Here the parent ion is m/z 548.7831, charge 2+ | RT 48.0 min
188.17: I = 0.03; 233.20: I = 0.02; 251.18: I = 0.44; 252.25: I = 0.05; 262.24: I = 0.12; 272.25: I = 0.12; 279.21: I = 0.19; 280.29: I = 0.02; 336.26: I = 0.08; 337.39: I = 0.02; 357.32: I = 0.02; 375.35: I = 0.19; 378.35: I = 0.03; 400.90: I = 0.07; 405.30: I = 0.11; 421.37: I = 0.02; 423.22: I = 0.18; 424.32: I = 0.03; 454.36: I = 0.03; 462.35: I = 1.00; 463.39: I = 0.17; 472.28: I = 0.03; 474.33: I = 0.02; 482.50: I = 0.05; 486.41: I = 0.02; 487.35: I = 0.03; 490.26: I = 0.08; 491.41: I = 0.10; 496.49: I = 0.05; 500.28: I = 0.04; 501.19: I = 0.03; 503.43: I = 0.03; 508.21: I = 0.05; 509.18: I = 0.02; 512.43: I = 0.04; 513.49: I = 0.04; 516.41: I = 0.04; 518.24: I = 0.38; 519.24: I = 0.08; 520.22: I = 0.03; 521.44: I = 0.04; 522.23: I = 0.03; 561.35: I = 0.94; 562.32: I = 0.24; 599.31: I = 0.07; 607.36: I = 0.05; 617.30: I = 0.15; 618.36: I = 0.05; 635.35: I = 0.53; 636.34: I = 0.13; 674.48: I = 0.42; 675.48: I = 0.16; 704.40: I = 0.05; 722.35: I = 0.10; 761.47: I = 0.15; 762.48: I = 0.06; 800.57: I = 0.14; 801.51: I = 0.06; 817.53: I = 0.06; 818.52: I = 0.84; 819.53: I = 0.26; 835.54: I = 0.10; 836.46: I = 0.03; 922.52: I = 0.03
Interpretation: DYGSLVSLSR [near certain]
Modified residues: none; Theoretical neutral mass: 1095.5560 Da; Precursor mass error: -4.0 ppm; Intensity explained: 87%; Backbone bonds with an ion: 9 of 9; Source protein: NADH dehydrogenase (ndh, Q88Q70); Species: Pseudomonas putida; Order not shown by the fragments: none
Fragment ions:
| m/z | ion |
|---|---|
| 251.18 | a2 |
| 262.24 | y2 |
| 272.25 | y5-H2O²⁺ |
| 279.21 | b2 |
| 336.26 | b3 |
| 357.32 | y3-H2O |
| 375.35 | y3 |
| 405.30 | b4-H2O |
| 423.22 | b4 |
| 424.32 | b4 M+1 |
| 462.35 | y4 |
| 463.39 | y4 M+1 |
| 491.41 | y9²⁺ |
| 518.24 | b5-H2O |
| 519.24 | b5-H2O M+1 |
| 561.35 | y5 |
| 562.32 | y5 M+1 |
| 607.36 | a6 |
| 617.30 | b6-H2O |
| 618.36 | b6-H2O M+1 |
| 635.35 | b6 |
| 636.34 | b6 M+1 |
| 674.48 | y6 |
| 675.48 | y6 M+1 |
| 704.40 | b7-H2O |
| 722.35 | b7 |
| 761.47 | y7 |
| 762.48 | y7 M+1 |
| 800.57 | y8-H2O |
| 817.53 | b8-H2O |
| 818.52 | y8 |
| 819.53 | y8 M+1 |
| 835.54 | b8 |
| 836.46 | b8 M+1 |
| 922.52 | b9 |

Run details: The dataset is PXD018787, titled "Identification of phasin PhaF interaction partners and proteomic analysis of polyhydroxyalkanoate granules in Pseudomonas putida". The biological material was derived from Pseudomonas putida KT2440. Proteins were cut into peptides with trypsin. MS2 spectra: CID, acquired on LTQ Orbitrap Velos. MS2 resolution: low (0.5 m/z tolerance).